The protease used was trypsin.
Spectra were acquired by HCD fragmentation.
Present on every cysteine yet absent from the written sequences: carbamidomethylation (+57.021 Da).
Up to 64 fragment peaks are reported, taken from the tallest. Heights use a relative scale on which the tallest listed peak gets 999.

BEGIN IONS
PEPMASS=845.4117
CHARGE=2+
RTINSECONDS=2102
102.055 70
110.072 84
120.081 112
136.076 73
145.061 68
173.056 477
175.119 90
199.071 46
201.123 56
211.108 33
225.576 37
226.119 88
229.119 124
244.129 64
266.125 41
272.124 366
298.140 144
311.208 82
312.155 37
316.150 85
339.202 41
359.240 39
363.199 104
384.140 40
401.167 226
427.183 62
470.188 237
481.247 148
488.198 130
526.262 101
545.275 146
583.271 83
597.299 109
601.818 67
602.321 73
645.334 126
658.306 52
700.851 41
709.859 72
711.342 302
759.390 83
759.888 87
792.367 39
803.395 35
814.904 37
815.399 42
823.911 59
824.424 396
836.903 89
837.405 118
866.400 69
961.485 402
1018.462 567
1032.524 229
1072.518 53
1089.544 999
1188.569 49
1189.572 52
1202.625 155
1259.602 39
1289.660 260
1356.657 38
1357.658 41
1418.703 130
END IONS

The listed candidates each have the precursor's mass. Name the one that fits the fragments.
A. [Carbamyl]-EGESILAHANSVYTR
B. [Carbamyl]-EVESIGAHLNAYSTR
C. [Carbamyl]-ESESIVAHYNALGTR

Answer: B

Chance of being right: 0.90
Peaks accounted for: 102.055 is immonium E; 110.072 is immonium H; 136.076 is immonium Y; 145.061 is a1; 173.056 is b1; 175.119 is y1; 201.123 is int SI; 211.108 is int VE-H2O; 229.119 is int VE; 244.129 is a2; 266.125 is int GAH; 272.124 is b2; 298.140 is int VES-H2O; 316.150 is int VES; 363.199 is y3; 401.167 is b3; 470.188 is b4-H2O; 481.247 is y8 2+; 488.198 is b4; 526.262 is y4; 545.275 is y10 2+; 583.271 is b5-H2O; 597.299 is y5; 601.818 is y11 2+; 602.321 is y11 2+ iso1; 645.334 is y12 2+; 658.306 is b6; 700.851 is y13-H2O 2+; 709.859 is y13 2+; 711.342 is y6; 759.390 is y14 2+; 759.888 is y14 2+ iso1; 824.424 is y7; 836.903 is precursor-NH3 2+; 837.405 is precursor-NH3 2+ iso1; 866.400 is b8; 961.485 is y8; 1032.524 is y9; 1072.518 is y10-NH3; 1089.544 is y10; 1202.625 is y11; 1289.660 is y12; 1418.703 is y13